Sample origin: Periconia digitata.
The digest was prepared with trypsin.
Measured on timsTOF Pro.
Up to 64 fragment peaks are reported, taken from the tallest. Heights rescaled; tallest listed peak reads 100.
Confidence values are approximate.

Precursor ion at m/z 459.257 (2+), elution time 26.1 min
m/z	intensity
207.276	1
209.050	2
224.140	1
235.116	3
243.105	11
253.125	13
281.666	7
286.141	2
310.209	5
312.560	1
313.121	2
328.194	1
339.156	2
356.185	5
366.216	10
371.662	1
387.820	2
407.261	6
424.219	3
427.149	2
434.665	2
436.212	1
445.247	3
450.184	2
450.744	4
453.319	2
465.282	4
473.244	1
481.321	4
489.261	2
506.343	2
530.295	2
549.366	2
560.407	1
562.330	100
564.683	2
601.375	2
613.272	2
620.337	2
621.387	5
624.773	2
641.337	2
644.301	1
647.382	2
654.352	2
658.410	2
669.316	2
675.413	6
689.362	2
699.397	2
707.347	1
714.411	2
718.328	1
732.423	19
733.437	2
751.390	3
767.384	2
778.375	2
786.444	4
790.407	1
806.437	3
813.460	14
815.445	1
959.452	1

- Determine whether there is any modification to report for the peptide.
  No.

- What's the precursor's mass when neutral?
  916.499 Da = 2 × (m/z − 1.00728).

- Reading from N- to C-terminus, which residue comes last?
  The residue is histidine (H).

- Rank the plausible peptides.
  NAGIPVLPH (confidence 0.99)

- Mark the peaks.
  253.125 [y2+]; 366.216 [y3+]; 465.282 [y4+]; 562.330 [y5+]; 281.666 [y5++]; 675.413 [y6+]; 732.423 [y7+]; 243.105 [b3+]; 356.185 [b4+]; 235.116 [y2-H2O+]; 436.212 [b5-NH3+]; 647.382 [b7-H2O+]; 328.194 [a4+]; 450.744 [prec-NH3++]; 310.209 [IPV internal]; 407.261 [PVLP internal]

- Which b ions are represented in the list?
  b3 and b4.